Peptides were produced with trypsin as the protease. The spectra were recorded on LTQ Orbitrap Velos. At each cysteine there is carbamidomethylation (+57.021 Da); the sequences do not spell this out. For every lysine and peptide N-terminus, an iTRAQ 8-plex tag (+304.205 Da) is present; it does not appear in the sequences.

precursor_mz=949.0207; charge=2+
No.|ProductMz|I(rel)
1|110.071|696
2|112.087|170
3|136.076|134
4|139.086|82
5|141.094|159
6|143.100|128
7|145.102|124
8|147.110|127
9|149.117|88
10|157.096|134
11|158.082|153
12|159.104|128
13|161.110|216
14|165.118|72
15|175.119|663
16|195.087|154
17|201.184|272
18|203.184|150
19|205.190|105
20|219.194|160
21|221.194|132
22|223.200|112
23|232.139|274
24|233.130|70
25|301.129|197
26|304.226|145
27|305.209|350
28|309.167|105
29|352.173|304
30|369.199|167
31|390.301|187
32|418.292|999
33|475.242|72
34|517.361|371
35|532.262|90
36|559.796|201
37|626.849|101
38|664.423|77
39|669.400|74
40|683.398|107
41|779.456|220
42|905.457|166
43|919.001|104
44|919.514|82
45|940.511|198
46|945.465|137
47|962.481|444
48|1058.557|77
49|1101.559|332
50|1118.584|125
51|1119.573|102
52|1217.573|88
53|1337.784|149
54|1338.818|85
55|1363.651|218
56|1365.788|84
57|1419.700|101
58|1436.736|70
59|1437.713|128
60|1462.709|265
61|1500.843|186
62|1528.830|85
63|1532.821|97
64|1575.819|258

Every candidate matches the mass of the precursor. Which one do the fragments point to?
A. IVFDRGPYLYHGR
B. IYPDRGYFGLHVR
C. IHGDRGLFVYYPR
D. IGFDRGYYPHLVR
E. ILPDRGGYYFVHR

It's A: IVFDRGPYLYHGR. Matched b and y ions stand at 16 for A, 2 for B, 3 for C, 2 for D and 2 for E.

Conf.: confident, 99%
Annotation:
b1+ 418.292
imm. H 110.071
y1+ 175.119
y8+ 962.481
b2+ 517.361
tag ion 305.209
y9-NH3+ 1101.559
y3-NH3+ 352.173
y2+ 232.139
y12-NH3+ 1462.709
b4+ 779.456
y11-NH3+ 1363.651
y9++ 559.796
prec-NH3++ 940.511
int(YH) 301.129
a1+ 390.301
a10+ 1500.843
imm. R-NH3 112.087
y3+ 369.199
y7+ 905.457
int(HG) 195.087
a9+ 1337.784
y8-NH3+ 945.465
imm. Y 136.076
y9+ 1118.584
b9++ 683.398
b8++ 626.849
y4+ 532.262
b10+ 1528.830
b9+ 1365.788
b3+ 664.423